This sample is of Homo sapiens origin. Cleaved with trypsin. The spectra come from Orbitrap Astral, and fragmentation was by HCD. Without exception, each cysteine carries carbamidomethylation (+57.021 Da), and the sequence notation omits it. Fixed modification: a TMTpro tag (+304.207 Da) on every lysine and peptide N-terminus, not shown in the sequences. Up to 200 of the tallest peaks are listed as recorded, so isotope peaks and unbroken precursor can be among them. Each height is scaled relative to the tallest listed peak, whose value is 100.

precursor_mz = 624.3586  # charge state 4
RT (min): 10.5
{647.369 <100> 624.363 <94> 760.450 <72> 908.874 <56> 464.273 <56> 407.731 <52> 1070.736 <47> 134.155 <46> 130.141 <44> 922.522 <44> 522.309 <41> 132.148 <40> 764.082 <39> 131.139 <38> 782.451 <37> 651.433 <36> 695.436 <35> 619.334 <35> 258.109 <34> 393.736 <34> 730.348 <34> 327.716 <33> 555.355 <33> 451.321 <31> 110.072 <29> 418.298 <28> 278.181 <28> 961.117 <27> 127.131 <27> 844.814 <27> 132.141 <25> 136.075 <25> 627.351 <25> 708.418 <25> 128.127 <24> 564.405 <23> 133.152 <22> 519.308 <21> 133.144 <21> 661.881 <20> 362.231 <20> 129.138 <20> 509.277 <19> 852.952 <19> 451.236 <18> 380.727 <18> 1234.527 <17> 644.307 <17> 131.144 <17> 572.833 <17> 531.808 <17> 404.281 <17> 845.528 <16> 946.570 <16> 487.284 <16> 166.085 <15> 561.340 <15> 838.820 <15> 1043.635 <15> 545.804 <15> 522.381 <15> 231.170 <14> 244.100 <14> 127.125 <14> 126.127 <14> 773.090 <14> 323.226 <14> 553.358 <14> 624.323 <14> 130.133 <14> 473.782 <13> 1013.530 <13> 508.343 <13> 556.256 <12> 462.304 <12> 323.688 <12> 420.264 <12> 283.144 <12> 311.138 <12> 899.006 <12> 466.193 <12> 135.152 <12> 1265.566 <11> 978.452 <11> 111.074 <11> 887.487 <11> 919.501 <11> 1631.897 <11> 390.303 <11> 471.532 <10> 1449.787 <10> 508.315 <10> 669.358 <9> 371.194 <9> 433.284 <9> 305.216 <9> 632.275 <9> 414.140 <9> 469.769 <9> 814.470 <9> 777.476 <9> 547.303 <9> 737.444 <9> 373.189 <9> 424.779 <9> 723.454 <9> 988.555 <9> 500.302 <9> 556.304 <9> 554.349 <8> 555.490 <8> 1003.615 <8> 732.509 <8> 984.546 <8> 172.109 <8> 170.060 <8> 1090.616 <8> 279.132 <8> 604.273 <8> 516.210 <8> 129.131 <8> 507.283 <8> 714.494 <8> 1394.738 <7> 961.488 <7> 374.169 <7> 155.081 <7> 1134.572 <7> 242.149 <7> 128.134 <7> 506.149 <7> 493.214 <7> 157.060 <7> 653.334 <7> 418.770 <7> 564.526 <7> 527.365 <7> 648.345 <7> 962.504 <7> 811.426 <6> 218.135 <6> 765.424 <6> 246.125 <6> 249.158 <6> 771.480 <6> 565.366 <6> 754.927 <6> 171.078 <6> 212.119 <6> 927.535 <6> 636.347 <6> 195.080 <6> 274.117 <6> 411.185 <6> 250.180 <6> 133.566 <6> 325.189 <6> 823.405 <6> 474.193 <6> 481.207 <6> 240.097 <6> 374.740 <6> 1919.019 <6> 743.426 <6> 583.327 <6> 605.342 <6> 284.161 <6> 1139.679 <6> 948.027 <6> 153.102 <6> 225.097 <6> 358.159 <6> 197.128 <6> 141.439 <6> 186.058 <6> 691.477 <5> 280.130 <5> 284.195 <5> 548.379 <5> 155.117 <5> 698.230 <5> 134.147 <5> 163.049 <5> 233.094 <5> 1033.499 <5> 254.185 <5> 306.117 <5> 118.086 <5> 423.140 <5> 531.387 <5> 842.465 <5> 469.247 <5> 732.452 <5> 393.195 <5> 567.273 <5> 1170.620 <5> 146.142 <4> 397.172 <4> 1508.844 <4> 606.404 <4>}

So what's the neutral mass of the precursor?
The m/z less the proton mass (1.00728), all multiplied by 4, is 2493.405 Da.

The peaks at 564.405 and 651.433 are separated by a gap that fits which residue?
The residue matching the gap of 87.028 is serine (S), residue mass 87.032.

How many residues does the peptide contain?
16 residues in total.

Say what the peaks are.
y1 +K 451.321 | y2 +L 564.405 | y3 +S 651.433 | y5 +GH 845.528 | y6 +T 946.570 | y6++ 473.782 | y7 +P 1043.635 | y7++ 522.309 | y8++ +T 572.833 | y14+++ 647.369 | b1 +I 418.298 | b2 +H 555.355 | b2++ 278.181 | b3++ +V 327.716 | b4 +C 814.470 | b4++ 407.731 | b5 +L 927.535 | b5++ 464.273 | b6 +Y 1090.616 | b6++ 545.804 | b7++ +F 619.334 | y4-NH3 771.480 | b11-H2O 1631.897 | b15-H2O++ 1013.530 | a1 390.303 | a2 527.365 | p++++ 624.363 | int(VCL) 373.189 | imm(H) 110.072 | imm(Y) 136.075 | whole tag 305.216 | tag reporter 126.127 | tag reporter 127.125 | tag reporter 127.131 | tag reporter 128.127 | tag reporter 128.134 | tag reporter 129.131 | tag reporter 129.138 | tag reporter 130.133 | tag reporter 130.141 | tag reporter 131.139 | tag reporter 131.144 | tag reporter 132.141 | tag reporter 132.148 | tag reporter 133.144 | tag reporter 133.152 | tag reporter 134.147 | tag reporter 134.155 | tag reporter 135.152

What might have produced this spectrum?
IHVCLYFITPTGHSLK - 0.99

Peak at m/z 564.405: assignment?
The signal at m/z 564.405 is annotated y2: the last 2 residues (LK), charge 1+.

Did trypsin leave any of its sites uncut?
Zero.